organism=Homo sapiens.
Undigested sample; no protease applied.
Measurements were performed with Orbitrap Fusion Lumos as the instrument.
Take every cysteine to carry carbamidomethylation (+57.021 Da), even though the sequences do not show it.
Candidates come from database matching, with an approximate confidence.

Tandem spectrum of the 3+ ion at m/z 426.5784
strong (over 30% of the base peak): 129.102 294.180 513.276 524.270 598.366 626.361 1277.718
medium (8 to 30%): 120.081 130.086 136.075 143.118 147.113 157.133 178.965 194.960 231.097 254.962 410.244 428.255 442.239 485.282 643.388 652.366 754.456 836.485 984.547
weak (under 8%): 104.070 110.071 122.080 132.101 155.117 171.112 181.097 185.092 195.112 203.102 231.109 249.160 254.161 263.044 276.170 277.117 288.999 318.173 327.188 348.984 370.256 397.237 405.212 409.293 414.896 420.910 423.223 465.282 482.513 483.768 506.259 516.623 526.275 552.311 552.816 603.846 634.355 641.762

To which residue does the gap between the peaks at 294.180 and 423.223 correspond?
With a residue mass of 129.043, glutamate (E) matches the gap of 129.043.

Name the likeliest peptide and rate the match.
#1 AVRDALKTEFK (99%)

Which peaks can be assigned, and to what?
120.081 = imm. F, 129.102 = y1-H2O+, 130.086 = y1-NH3+, 143.118 = a2+, 147.113 = y1+, 171.112 = b2+, 203.102 = internal-TE-CO, 231.097 = internal-TE, 276.170 = y2-H2O+, 277.117 = internal-EF, 294.180 = y2+, 318.173 = y5-NH3++, 405.212 = y3-H2O+, 423.223 = y3+, 428.255 = b8++, 442.239 = b4+, 483.768 = b9-H2O++, 485.282 = a5+, 506.259 = y4-H2O+, 513.276 = b5+, 524.270 = y4+, 598.366 = a6+, 603.846 = y10++, 626.361 = b6+, 634.355 = y5-H2O+, 652.366 = y5+, 754.456 = b7+, 836.485 = y7+, 984.547 = b9+, 1277.718 = precursor+

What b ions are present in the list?
b2, b4, b5, b6, b7, b8 and b9.

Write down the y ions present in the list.
y1, y2, y3, y4, y5, y7 and y10.